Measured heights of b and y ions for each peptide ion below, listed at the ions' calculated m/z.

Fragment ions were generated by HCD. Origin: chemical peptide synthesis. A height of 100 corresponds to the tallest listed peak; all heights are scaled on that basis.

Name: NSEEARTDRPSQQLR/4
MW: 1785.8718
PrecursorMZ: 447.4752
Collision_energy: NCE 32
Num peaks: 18
175.119 11 y1
202.082 3 b2
288.203 6 y2
364.706 2 y6 2+
415.194 1 b11 3+
416.262 7 y3
419.565 8 y10 3+
442.757 11 y7 2+
443.244 65 y11 3+
486.259 100 y12 3+
500.270 3 y8 2+
529.273 57 y13 3+
544.320 1 y4
550.794 12 y9 2+
558.284 92 y14 3+
622.287 2 b11 2+
631.352 2 y5
728.405 8 y6

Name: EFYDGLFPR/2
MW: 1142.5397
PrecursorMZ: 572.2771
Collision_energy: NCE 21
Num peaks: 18
175.119 4 y1
272.172 76 y2
277.118 30 b2
352.690 1 y6 2+
419.240 100 y3
434.222 29 y7 2+
440.182 4 b3
507.756 4 y8 2+
532.324 12 y4
555.209 3 b4
589.346 53 y5
612.230 1 b5
704.373 56 y6
725.314 4 b6
867.436 51 y7
872.383 2 b7
969.435 1 b8
1014.504 1 y8

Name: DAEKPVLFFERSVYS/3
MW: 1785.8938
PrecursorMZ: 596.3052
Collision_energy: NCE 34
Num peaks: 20
106.050 100 y1
187.071 38 b2
269.113 65 y2
316.114 23 b3
377.211 3 b7 2+
444.209 17 b4
541.262 5 b5
611.315 20 y5
640.330 50 b6
666.851 18 b11 2+
710.367 55 b12 2+
736.401 8 y12 2+
740.357 39 y6
753.414 53 b7
759.901 54 b13 2+
836.441 6 y14 2+
841.433 9 b14 2+
887.426 69 y7
900.483 16 b8
1034.494 25 y8

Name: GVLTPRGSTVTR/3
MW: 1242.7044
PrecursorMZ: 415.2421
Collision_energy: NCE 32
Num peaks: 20
157.097 12 b2
175.119 13 y1
270.181 2 b3
276.167 2 y2
371.229 1 b4
375.235 1 y3
388.722 1 y7 2+
435.246 1 b9 2+
437.249 41 y8 2+
476.283 1 y4
487.773 31 y9 2+
535.304 37 b11 2+
544.315 100 y10 2+
563.315 1 y5
593.849 1 y11 2+
620.336 8 y6
768.436 1 b8
776.437 1 y7
869.484 1 b9
873.490 1 y8

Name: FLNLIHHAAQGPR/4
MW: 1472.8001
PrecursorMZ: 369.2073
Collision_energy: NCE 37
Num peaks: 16
136.589 14 y2 2+
165.100 4 y3 2+
175.119 68 y1
261.160 32 b2
272.172 40 y2
329.193 83 y3
368.696 40 y7 2+
375.203 35 b3
437.226 24 y8 2+
457.252 33 y4
488.287 7 b4
528.289 45 y5
599.326 100 y6
736.385 100 y7
873.444 21 y8
986.528 5 y9

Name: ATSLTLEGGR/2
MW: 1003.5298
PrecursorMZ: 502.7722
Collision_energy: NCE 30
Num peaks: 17
173.092 19 b2
175.119 5 y1
232.140 1 y2
260.124 5 b3
266.148 2 y5 2+
289.162 20 y3
316.672 2 y6 2+
373.208 4 b4
373.214 4 y7 2+
418.204 32 y4
467.254 1 y9 2+
474.256 3 b5
531.289 40 y5
632.336 100 y6
745.420 23 y7
832.452 65 y8
933.500 2 y9

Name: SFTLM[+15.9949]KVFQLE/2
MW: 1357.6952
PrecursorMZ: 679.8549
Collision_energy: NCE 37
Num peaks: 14
148.060 76 y1
235.108 100 b2
261.145 62 y2
336.155 47 b3
449.239 12 b4
536.271 5 y4
596.275 8 b5
724.370 8 b6
763.435 23 y6
823.438 23 b7
910.470 10 y7
970.507 7 b8
1023.554 3 y8
1098.565 4 b9

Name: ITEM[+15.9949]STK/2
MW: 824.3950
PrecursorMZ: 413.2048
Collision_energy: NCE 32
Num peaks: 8
147.113 11 y1
215.139 12 b2
248.160 8 y2
335.193 17 y3
356.663 1 y6 2+
482.228 16 y4
611.271 34 y5
712.318 100 y6

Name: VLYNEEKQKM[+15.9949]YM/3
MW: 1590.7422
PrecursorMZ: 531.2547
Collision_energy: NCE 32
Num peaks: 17
150.058 10 y1
213.160 37 b2
313.122 30 y2
460.157 11 y3
487.228 4 y7 2+
502.756 5 b8 2+
551.749 8 y8 2+
588.252 15 y4
608.770 39 y9 2+
640.321 5 b10 2+
690.302 100 y10 2+
716.311 9 y5
746.844 48 y11 2+
844.406 14 y6
973.448 12 y7
1102.491 15 y8
1216.534 9 y9

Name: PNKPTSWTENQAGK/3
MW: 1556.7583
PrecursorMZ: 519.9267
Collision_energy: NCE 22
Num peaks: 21
147.113 11 y1
204.134 24 y2
212.103 15 b2
275.171 8 y3
313.169 10 b6 2+
340.198 15 b3
374.185 40 y7 2+
406.208 65 b7 2+
456.732 33 b8 2+
467.225 45 y8 2+
517.273 47 y5
521.254 25 b9 2+
609.791 21 y11 2+
625.330 18 b6
642.304 13 b11 2+
646.315 90 y6
673.839 39 y12 2+
677.823 16 b12 2+
730.860 83 y13 2+
747.363 100 y7
811.410 16 b7